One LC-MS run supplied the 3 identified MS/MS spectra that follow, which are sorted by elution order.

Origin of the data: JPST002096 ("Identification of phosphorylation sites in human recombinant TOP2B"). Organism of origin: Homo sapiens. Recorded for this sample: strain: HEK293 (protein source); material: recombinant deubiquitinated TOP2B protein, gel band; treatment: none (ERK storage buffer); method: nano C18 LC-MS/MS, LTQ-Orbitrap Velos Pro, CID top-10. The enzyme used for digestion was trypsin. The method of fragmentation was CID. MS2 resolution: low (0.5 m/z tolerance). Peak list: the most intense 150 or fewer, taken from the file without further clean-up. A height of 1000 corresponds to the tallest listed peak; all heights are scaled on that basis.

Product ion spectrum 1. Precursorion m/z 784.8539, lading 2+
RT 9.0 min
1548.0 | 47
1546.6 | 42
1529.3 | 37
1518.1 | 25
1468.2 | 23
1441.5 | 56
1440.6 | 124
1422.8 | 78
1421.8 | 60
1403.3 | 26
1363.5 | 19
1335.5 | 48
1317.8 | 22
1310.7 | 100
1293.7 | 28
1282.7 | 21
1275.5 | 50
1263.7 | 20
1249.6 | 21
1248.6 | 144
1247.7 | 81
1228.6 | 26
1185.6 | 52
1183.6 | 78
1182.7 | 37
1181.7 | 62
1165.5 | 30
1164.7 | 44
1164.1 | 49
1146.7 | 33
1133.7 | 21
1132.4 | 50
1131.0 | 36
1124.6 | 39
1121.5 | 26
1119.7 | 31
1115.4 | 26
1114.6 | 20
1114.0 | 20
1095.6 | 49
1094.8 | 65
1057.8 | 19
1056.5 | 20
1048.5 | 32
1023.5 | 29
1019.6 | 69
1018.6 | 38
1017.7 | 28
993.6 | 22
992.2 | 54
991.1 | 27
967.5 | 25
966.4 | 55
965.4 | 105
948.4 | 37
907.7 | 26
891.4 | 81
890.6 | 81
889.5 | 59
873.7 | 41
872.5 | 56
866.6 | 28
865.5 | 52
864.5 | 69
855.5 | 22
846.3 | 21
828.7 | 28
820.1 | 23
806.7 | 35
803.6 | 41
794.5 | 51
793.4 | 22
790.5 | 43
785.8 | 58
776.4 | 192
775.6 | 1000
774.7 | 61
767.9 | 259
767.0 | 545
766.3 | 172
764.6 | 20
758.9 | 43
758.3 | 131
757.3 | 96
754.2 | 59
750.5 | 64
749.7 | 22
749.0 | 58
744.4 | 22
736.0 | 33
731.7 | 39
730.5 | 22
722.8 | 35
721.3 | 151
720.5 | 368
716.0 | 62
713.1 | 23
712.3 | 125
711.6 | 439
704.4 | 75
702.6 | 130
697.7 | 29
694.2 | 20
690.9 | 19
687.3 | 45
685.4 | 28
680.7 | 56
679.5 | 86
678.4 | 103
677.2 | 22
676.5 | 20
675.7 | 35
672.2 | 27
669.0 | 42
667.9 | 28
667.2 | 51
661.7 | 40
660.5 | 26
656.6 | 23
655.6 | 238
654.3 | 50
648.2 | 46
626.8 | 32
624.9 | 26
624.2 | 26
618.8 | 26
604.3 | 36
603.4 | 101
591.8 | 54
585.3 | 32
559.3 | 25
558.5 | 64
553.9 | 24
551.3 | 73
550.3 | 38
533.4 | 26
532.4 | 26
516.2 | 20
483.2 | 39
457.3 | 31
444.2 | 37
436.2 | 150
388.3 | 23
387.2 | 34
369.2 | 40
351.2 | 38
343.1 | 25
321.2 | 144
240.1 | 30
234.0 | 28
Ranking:
1. KEESETAN[Deamidated]KN[Deamidated]DSSK	0.95
Precursor error: +5.3 ppm
Source protein: DNA topoisomerase 2-beta (TOP2B, Q02880)
Order taken from the database: S13-K14
Annotation: 321.2 = y3; 436.2 = y4; 551.3 = y5; 794.5 = y7; 1095.6 = y10; 1440.6 = y13; 387.2 = b3; 603.4 = b5; 704.4 = b6; 890.6 = b8; 1018.6 = b9; 1248.6 = b11; 1335.5 = b12; 1164.7 = y11-H2O; 1293.7 = y12-H2O; 369.2 = b3-H2O; 457.3 = b4-NH3; 585.3 = b5-H2O; 687.3 = b6-NH3; 757.3 = b7-H2O; 758.3 = b7-NH3; 872.5 = b8-H2O; 604.3 = b5 isotope; 1249.6 = b11 isotope; 1441.5 = y13 isotope

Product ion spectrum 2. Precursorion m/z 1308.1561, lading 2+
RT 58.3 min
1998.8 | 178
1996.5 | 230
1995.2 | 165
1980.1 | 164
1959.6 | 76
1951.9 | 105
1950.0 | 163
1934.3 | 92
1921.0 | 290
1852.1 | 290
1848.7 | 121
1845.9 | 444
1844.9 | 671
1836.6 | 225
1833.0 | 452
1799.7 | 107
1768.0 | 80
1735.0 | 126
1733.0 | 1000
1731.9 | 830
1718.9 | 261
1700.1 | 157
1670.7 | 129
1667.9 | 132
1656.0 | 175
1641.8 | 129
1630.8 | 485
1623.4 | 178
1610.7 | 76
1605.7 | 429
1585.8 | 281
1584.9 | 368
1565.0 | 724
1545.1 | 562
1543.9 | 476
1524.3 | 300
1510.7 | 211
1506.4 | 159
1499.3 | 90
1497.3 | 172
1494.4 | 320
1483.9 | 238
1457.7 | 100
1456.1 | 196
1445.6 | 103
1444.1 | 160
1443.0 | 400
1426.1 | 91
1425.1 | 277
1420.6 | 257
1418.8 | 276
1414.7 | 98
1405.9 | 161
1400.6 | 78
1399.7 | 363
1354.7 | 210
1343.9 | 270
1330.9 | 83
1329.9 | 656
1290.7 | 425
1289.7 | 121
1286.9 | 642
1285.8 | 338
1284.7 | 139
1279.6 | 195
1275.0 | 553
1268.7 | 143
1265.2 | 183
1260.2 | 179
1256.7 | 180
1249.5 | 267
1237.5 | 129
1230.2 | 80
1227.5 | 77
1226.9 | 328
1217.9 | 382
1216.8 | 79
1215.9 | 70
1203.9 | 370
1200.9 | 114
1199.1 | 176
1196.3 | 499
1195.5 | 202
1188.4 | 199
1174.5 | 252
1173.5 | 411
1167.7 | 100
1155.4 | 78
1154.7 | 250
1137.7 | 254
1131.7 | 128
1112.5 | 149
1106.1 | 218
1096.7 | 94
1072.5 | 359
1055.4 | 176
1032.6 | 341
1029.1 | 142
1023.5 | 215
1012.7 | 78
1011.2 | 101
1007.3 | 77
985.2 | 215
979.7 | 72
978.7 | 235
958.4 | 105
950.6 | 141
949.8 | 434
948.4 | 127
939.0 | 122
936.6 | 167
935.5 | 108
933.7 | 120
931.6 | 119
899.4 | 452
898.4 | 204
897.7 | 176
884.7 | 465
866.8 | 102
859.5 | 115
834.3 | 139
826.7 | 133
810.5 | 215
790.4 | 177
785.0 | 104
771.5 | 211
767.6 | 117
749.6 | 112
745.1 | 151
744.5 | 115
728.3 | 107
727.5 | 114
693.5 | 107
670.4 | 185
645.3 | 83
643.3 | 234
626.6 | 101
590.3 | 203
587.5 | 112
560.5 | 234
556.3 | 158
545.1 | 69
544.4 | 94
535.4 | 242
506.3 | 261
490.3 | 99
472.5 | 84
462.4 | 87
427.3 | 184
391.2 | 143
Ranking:
1. KVYVPALIFGQLLTSSNYDDDEK	0.90
Precursor error: -7.3 ppm
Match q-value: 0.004
Source protein: DNA topoisomerase 2-beta (TOP2B, Q02880)
Order taken from the database: K1-V4, A6-L7, G10-Q11, N17-Y18, D20-K23
Annotation: 506.3 = y4; 898.4 = y7; 1072.5 = y9; 1173.5 = y10; 1399.7 = y12; 1584.9 = y14; 1731.9 = y15; 1844.9 = y16; 490.3 = b4; 587.5 = b5; 771.5 = b7; 884.7 = b8; 1216.8 = b11; 1329.9 = b12; 1443.0 = b13; 1543.9 = b14; 1995.2 = b18; 1055.4 = y9-NH3; 1155.4 = y10-H2O; 1700.1 = b16-H2O; 462.4 = a4; 391.2 = y3 or b3; 1174.5 = y10 isotope; 1330.9 = b12 isotope; 1400.6 = y12 isotope; 1444.1 = b13 isotope; 1545.1 = b14 isotope; 1585.8 = y14 isotope; 1733.0 = y15 isotope; 1845.9 = y16 isotope

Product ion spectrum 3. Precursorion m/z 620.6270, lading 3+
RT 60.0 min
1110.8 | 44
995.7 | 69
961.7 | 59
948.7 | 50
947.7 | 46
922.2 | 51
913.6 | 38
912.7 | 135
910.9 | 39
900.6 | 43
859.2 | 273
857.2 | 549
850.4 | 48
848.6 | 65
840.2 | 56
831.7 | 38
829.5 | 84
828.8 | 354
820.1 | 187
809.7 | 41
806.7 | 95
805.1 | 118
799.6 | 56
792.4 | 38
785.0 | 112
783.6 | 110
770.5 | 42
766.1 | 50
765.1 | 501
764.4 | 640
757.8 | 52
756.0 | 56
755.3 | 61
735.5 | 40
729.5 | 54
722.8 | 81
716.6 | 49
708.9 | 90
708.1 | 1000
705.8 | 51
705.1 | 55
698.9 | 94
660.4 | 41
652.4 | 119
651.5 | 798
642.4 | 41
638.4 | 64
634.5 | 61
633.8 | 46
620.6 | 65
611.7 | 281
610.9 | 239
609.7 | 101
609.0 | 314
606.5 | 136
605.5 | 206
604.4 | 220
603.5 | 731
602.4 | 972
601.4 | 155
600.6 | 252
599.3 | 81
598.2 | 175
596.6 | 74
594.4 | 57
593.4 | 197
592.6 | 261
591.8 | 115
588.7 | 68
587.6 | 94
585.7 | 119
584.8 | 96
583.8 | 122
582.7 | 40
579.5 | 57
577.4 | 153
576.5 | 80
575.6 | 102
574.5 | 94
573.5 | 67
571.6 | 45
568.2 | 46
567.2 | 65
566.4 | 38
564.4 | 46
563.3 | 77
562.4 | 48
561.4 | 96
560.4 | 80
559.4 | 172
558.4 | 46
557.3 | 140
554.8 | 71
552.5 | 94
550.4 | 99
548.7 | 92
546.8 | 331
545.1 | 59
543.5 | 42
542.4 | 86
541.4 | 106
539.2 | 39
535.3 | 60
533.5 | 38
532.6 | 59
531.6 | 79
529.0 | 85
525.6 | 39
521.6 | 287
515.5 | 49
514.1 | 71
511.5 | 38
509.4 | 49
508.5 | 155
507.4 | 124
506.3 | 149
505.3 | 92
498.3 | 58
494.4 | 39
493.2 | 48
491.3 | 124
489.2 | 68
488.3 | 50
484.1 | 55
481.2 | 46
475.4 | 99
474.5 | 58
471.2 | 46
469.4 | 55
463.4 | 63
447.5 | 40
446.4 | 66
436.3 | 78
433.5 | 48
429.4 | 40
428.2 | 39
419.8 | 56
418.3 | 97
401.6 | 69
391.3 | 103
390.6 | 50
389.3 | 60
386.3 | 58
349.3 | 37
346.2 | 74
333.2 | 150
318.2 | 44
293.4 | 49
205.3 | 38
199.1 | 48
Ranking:
1. FGQLLTSSNYDDDEKK	0.99
Precursor error: +0.4 ppm
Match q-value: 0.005
Order taken from the database: F1-G2, S8-K16
Annotation: 557.3 = y9(2+); 600.6 = y10(2+); 651.5 = y11(2+); 708.1 = y12(2+); 764.4 = y13(2+); 828.8 = y14(2+); 333.2 = b3; 559.4 = b5; 660.4 = b6; 857.2 = y15(2+) or b15(2+); 560.4 = b5 isotope